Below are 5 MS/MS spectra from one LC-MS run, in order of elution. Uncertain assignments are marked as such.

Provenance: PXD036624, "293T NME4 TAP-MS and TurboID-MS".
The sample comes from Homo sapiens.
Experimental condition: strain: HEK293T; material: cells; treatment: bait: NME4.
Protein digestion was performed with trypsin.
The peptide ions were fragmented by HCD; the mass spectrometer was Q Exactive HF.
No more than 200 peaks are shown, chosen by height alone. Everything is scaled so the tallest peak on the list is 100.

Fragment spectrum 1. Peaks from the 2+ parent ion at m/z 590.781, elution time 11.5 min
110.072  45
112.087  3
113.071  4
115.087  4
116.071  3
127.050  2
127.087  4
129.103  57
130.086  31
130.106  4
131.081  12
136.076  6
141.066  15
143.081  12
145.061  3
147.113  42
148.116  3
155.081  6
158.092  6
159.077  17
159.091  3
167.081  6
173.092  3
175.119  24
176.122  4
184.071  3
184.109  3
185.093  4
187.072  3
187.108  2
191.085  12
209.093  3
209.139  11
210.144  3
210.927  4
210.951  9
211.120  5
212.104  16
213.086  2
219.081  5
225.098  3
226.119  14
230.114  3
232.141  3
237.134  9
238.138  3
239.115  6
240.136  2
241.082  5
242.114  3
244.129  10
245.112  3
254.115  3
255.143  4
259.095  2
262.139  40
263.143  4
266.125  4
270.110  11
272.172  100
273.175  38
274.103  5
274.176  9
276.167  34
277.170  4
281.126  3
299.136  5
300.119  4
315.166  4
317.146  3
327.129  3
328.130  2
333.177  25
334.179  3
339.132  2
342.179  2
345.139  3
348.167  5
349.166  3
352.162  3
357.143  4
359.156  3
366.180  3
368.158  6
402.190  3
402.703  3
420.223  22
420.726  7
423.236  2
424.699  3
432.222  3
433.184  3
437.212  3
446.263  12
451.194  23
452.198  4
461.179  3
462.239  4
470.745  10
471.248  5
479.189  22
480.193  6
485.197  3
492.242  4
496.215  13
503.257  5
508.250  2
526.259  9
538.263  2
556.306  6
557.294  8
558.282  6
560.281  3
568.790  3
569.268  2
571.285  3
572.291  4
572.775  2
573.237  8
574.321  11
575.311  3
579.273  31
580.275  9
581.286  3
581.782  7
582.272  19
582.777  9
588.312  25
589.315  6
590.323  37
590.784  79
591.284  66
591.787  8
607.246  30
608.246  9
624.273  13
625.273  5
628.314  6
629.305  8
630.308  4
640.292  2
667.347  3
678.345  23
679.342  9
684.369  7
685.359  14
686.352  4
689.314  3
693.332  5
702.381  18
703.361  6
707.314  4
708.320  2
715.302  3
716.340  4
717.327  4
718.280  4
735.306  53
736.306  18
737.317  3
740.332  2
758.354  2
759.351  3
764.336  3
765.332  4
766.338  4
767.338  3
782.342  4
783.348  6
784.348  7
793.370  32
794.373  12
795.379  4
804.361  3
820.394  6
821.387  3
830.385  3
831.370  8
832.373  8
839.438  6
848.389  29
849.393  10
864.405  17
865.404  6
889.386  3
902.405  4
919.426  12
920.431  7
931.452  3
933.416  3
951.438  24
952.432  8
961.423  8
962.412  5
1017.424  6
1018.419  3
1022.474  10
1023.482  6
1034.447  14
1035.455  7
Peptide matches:
  Q(-17.03)ETHQQLADK | 0.40
  another sequence or form | 0.60
Observed mass: 1179.547 Da
What each peak is: 110.07 is Imm-H, 129.10 is y1-H2O, 130.09 is y1-NH3, 130.11 is y1-H2O isotope, 147.11 is y1, 148.12 is y1 isotope, 159.08 is AD-CO internal, 187.07 is AD internal, 211.12 is TH-CO internal, 213.09 is a2, 239.12 is TH internal, 241.08 is b2, 244.13 is y2-H2O, 245.11 is y2-NH3, 262.14 is y2, 263.14 is y2 isotope, 266.13 is HQ internal, 315.17 is y3-H2O, 333.18 is y3, 334.18 is y3 isotope, 359.16 is b6-H2O++, 368.16 is b6++, 420.22 is y7++, 420.73 is y7++ isotope, 424.70 is b7++, 446.26 is y4, 451.19 is a4, 452.20 is a4 isotope, 461.18 is b4-H2O, 462.24 is y8-NH3++, 470.75 is y8++, 471.25 is y8++ isotope, 479.19 is b4, 480.19 is b4 isotope, 496.22 is ETHQ internal, 526.26 is y9-H2O++, 556.31 is y5-H2O, 557.29 is y5-NH3, 574.32 is y5, 581.78 is prec-H2O++, 582.27 is prec-NH3++, 582.78 is prec-NH3++ isotope, 590.78 is prec++, 591.28 is prec++ isotope, 591.79 is prec++ 2nd isotope, 607.25 is b5, 608.25 is b5 isotope, 684.37 is y6-H2O, 685.36 is y6-NH3, 702.38 is y6, 707.31 is a6, 708.32 is a6 isotope, 718.28 is b6-NH3, 735.31 is b6, 736.31 is b6 isotope, 820.39 is a7, 830.39 is b7-H2O, 831.37 is b7-NH3, 832.37 is b7-NH3 isotope, 839.44 is y7, 848.39 is b7, 849.39 is b7 isotope, 902.41 is b8-NH3, 919.43 is b8, 920.43 is b8 isotope, 1017.42 is b9-NH3, 1018.42 is b9-NH3 isotope, 1034.45 is b9, 1035.46 is b9 isotope

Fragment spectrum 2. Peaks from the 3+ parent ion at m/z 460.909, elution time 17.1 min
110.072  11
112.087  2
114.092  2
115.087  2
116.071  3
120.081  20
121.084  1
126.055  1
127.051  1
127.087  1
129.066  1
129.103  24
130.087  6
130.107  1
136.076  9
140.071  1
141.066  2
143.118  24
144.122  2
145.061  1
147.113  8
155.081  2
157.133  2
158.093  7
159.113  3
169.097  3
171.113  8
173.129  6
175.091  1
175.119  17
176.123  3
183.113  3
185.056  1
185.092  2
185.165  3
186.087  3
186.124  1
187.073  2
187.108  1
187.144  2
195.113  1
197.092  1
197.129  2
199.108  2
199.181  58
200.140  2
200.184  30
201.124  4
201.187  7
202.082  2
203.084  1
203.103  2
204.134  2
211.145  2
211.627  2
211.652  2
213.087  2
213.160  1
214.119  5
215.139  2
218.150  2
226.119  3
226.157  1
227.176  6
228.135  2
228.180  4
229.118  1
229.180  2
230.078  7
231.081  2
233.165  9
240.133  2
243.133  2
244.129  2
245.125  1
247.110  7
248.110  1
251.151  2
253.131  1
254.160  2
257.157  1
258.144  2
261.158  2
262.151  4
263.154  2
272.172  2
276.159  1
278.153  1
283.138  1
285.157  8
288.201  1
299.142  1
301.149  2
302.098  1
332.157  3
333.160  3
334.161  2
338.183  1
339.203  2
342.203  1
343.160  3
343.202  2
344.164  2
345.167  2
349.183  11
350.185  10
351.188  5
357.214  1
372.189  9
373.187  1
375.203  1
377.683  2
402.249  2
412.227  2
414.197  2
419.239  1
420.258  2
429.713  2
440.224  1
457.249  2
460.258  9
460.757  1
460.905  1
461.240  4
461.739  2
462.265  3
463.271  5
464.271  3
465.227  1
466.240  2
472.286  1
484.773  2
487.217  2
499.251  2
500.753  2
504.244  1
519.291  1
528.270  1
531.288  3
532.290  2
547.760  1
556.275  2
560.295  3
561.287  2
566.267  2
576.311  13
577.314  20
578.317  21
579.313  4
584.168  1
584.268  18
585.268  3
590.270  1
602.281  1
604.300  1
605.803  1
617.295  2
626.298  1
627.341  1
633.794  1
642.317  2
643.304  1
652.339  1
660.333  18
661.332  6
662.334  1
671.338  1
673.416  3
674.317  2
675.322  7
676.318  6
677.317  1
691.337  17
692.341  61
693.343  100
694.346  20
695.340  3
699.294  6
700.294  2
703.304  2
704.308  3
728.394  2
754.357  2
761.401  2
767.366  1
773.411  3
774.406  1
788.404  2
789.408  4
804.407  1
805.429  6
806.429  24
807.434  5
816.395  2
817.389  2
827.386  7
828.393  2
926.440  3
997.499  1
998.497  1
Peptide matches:
  GIVNAVKDPDAN(-17.03)GK | 0.40
  another sequence or form | 0.60
Observed mass: 1379.705 Da
What each peak is: 129.10 is y1-H2O, 130.09 is y1-NH3, 130.11 is y1-H2O isotope, 143.12 is a2, 144.12 is a2 isotope, 147.11 is y1, 171.11 is b2, 186.12 is y2-H2O, 187.11 is y2-NH3, 204.13 is y2, 283.14 is y3-H2O, 301.15 is y3, 372.19 is y4, 414.20 is y8++, 487.22 is y5, 499.25 is y10++, 547.76 is y11-NH3++, 556.28 is y11++, 584.27 is y6, 585.27 is y6 isotope, 605.80 is y12++, 699.29 is y7, 700.29 is y7 isotope, 827.39 is y8, 828.39 is y8 isotope, 997.50 is y10, 998.50 is y10 isotope

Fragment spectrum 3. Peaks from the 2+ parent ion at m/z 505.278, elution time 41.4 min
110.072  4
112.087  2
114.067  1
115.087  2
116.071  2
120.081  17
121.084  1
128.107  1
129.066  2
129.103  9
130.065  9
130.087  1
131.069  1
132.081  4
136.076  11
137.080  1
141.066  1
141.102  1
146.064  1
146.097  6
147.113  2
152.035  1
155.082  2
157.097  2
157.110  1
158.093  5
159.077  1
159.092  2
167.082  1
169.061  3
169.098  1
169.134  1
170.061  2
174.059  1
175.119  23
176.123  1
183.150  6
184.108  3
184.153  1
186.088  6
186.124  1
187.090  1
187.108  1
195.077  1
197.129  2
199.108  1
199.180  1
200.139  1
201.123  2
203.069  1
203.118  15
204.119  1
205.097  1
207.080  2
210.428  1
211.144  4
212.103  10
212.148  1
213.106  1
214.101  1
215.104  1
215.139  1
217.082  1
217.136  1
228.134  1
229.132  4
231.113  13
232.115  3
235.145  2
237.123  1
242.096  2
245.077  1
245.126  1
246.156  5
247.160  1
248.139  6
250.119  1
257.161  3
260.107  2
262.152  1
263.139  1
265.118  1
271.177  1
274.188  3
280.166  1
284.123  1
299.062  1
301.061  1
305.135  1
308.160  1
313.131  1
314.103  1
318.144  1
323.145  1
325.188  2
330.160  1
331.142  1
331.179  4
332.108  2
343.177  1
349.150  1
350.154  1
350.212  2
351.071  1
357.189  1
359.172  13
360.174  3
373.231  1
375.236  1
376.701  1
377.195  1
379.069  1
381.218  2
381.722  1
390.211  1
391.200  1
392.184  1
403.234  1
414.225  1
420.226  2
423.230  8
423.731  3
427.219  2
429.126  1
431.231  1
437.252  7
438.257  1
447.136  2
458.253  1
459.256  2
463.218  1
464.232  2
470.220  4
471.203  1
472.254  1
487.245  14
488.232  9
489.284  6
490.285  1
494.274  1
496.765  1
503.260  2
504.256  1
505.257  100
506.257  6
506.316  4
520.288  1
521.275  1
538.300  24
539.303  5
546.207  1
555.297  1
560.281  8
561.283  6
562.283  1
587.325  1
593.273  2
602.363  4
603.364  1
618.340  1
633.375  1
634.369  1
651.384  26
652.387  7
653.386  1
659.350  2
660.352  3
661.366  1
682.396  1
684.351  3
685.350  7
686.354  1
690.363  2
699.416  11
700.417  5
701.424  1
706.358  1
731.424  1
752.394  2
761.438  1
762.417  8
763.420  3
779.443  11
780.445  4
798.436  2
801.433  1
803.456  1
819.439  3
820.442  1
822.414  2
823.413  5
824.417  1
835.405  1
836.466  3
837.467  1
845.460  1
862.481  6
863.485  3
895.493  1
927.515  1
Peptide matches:
  (+26.02)-FGQLTYVR | 0.90
Monoisotopic mass: 1008.5393 Da; Share of listed intensity explained: 38%; Backbone bonds with an ion: 7 of 7; Organism: Homo sapiens; Observed mass: 1008.541 Da
What each peak is: 112.09 is Imm-R-NH3, 120.08 is Imm-F, 121.08 is Imm-F isotope, 136.08 is Imm-Y, 137.08 is Imm-Y isotope, 146.10 is a1, 157.11 is y1-H2O, 158.09 is y1-NH3, 175.12 is y1, 176.12 is y1 isotope, 186.09 is GQ internal, 187.09 is GQ internal isotope, 197.13 is LT-H2O internal, 203.12 is a2, 204.12 is a2 isotope, 215.14 is LT internal, 231.11 is b2, 232.12 is b2 isotope, 235.15 is YV-CO internal, 237.12 is TY-CO internal, 257.16 is y2-NH3, 263.14 is YV internal, 265.12 is TY internal, 274.19 is y2, 331.18 is a3, 359.17 is b3, 360.17 is b3 isotope, 381.22 is y6-H2O++, 381.72 is y6-H2O++ isotope, 420.23 is y3-NH3, 437.25 is y3, 438.26 is y3 isotope, 472.25 is b4, 496.77 is prec-NH3++, 520.29 is y4-H2O, 521.28 is y4-NH3, 538.30 is y4, 539.30 is y4 isotope, 555.30 is b5-H2O, 633.38 is y5-H2O, 651.38 is y5, 652.39 is y5 isotope, 653.39 is y5 2nd isotope, 761.44 is y6-H2O, 762.42 is y6-NH3, 763.42 is y6-NH3 isotope, 779.44 is y6, 780.45 is y6 isotope, 819.44 is y7-NH3, 820.44 is y7-NH3 isotope, 836.47 is y7, 837.47 is y7 isotope

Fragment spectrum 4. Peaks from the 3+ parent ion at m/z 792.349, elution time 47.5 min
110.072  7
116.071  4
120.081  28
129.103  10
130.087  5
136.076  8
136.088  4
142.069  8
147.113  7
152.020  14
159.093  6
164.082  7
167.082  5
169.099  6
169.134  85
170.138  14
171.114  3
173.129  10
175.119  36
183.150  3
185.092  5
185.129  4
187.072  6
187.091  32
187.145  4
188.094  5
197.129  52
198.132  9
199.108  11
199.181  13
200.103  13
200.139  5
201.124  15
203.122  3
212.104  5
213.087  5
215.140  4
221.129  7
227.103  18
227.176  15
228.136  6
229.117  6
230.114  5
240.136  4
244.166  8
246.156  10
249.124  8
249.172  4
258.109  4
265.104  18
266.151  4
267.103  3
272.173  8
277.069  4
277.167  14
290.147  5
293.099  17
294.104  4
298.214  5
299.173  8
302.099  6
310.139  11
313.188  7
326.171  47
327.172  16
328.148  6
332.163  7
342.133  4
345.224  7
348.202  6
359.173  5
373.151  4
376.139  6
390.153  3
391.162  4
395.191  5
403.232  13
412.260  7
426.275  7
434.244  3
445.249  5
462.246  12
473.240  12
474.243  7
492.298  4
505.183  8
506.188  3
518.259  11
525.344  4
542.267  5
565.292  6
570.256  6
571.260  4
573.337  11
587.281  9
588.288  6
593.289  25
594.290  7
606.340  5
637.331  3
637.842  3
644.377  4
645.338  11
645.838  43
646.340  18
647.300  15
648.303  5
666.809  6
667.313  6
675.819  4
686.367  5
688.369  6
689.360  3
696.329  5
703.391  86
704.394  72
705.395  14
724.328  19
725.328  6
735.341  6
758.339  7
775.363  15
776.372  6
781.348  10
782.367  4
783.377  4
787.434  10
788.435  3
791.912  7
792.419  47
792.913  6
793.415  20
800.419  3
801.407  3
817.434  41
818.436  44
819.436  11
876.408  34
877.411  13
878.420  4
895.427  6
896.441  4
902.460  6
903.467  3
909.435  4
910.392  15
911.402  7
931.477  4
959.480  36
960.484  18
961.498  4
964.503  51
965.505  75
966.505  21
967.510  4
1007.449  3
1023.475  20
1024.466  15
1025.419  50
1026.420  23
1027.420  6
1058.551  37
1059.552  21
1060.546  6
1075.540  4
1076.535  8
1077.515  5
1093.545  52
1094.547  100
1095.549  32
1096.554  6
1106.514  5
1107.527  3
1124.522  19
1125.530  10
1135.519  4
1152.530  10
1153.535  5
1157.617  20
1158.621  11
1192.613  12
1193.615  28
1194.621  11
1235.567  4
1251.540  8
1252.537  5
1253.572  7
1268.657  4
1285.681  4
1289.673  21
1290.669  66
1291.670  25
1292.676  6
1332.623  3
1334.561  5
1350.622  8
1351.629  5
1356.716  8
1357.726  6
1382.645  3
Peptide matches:
  (+26.02)-HLANMMGEDPETFTQEDIDR | 0.80
  another sequence or form | 0.20
Observed mass: 2374.025 Da
What each peak is: 110.07 is Imm-H, 120.08 is Imm-F, 136.09 is a1, 164.08 is b1, 175.12 is y1, 249.17 is a2, 277.17 is b2, 290.15 is y2, 299.17 is LAN internal, 302.10 is GED internal, 342.13 is EDP internal, 348.20 is b3, 403.23 is y3, 462.25 is b4, 518.26 is y4, 565.29 is a5, 593.29 is b5, 594.29 is b5 isotope, 647.30 is y5, 648.30 is y5 isotope, 666.81 is y11-H2O++, 667.31 is y11-H2O++ isotope, 675.82 is y11++, 696.33 is a6, 724.33 is b6, 725.33 is b6 isotope, 758.34 is y6-NH3, 775.36 is y6, 776.37 is y6 isotope, 781.35 is b7, 876.41 is y7, 877.41 is y7 isotope, 878.42 is y7 2nd isotope, 910.39 is b8, 911.40 is b8 isotope, 1023.48 is y8, 1025.42 is b9, 1026.42 is b9 isotope, 1027.42 is b9 2nd isotope, 1106.51 is y9-H2O, 1107.53 is y9-H2O isotope, 1124.52 is y9, 1125.53 is y9 isotope, 1235.57 is y10-H2O, 1253.57 is y10, 1332.62 is y11-H2O, 1334.56 is b12-H2O, 1350.62 is y11, 1351.63 is y11 isotope

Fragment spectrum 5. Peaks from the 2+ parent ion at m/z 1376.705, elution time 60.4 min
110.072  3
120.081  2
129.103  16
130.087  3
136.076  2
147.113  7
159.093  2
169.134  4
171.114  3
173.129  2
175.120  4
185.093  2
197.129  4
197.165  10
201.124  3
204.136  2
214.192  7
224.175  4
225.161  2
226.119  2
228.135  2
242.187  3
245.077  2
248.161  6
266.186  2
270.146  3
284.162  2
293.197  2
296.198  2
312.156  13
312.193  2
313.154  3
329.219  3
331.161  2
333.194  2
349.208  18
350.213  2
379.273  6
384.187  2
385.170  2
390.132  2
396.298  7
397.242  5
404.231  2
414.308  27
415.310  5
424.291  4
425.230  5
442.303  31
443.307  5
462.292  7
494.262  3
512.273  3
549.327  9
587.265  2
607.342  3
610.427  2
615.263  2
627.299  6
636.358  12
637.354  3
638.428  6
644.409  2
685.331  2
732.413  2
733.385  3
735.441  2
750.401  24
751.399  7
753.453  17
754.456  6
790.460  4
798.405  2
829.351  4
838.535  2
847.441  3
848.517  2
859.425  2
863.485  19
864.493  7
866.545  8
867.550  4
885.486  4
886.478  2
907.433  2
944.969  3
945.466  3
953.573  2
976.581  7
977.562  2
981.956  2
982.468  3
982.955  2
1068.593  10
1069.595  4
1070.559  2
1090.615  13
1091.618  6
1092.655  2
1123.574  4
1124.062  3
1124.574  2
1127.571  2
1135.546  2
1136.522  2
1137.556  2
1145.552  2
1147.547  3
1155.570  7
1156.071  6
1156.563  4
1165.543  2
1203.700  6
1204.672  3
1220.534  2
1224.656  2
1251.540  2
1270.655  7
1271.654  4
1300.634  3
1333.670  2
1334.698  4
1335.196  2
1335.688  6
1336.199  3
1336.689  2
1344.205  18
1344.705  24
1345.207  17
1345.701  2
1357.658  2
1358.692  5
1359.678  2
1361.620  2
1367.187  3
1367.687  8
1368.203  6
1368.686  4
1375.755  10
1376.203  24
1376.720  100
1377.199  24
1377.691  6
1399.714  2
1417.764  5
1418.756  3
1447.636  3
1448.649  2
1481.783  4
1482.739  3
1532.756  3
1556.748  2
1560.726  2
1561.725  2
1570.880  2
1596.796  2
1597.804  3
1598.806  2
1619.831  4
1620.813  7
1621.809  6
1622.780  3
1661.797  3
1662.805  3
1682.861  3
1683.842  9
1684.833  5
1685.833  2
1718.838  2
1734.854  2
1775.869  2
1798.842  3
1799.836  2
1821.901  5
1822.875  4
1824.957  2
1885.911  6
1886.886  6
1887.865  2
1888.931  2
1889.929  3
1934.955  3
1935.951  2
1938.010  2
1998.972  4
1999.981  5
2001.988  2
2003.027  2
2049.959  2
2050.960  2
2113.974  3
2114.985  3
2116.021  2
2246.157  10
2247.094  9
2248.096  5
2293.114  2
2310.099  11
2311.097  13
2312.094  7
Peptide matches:
  KISIPVDISDSDM(+15.99)MLNIINSSITTK at M+1 | 0.55
  KISIPVDISDSDMM(+15.99)LNIINSSITTK at M+1 | 0.35
Organism: Homo sapiens; Observed mass: 2751.395 Da (M+1 peak)
What each peak is (best match): 129.10 is y1-H2O, 130.09 is y1-NH3, 147.11 is y1, 169.13 is PV-CO internal, 173.13 is IS-CO internal, 197.13 is PV internal, 201.12 is IS internal, 214.19 is a2, 224.18 is b2-H2O, 225.16 is b2-NH3, 228.14 is LN internal, 242.19 is b2, 248.16 is y2, 312.16 is PVD internal, 312.19 is b3-NH3, 329.22 is b3, 349.21 is y3, 350.21 is y3 isotope, 414.31 is a4, 415.31 is a4 isotope, 424.29 is b4-H2O, 442.30 is b4, 443.31 is b4 isotope, 462.29 is y4, 512.27 is PVDIS internal, 549.33 is y5, 610.43 is a6, 627.30 is PVDISD internal, 636.36 is y6, 638.43 is b6, 733.39 is y7-NH3, 735.44 is b7-H2O, 750.40 is y7, 751.40 is y7 isotope, 753.45 is b7, 754.46 is b7 isotope, 848.52 is b8-H2O, 863.49 is y8, 864.49 is y8 isotope, 866.55 is b8, 867.55 is b8 isotope, 944.97 is b17++, 945.47 is b17++ isotope, 953.57 is b9, 976.58 is y9, 1068.59 is b10, 1069.60 is b10 isotope, 1090.62 is y10, 1091.62 is y10 isotope, 1123.57 is y21-CH4SO++, 1145.55 is b21++, 1155.57 is y21++, 1156.07 is y21++ isotope, 1156.56 is y21++ 2nd isotope, 1203.70 is y11, 1270.66 is b12, 1271.65 is b12 isotope, 1367.19 is prec-H2O++, 1367.69 is prec-NH3++, 1481.78 is y13, 1596.80 is y14, 1597.80 is y14 isotope, 1598.81 is y14 2nd isotope, 1619.83 is y15-CH4SO, 1661.80 is b15, 1662.81 is b15 isotope, 1683.84 is y15, 1684.83 is y15 isotope, 1685.83 is y15 2nd isotope, 1734.85 is y16-CH4SO, 1775.87 is b16, 1798.84 is y16, 1799.84 is y16 isotope, 1821.90 is y17-CH4SO, 1885.91 is y17, 1888.93 is b17, 1889.93 is b17 isotope, 1998.97 is y18, 1999.98 is y18 isotope, 2113.97 is y19, 2114.99 is y19 isotope, 2293.11 is y21-NH3, 2310.10 is y21, 2311.10 is y21 isotope, 2312.09 is y21 2nd isotope